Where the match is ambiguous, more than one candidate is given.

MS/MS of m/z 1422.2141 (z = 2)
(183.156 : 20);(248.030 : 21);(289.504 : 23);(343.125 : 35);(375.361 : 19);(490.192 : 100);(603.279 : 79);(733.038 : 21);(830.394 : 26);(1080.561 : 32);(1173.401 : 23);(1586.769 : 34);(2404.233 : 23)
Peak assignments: 1080.561 y10, 343.125 b4, 490.192 b5, 603.279 b6, 830.394 b8
Proposed peptide: (+42.01)-DGAGFLINLIDSPGHVDFSSEVTAALR, low

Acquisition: The sample derives from Homo sapiens. Sample details: run type: fraction series; material: kidney cortex biopsy, pooled; fraction: gel slice 08. Protease used: trypsin. Spectrometer: Q Exactive HF.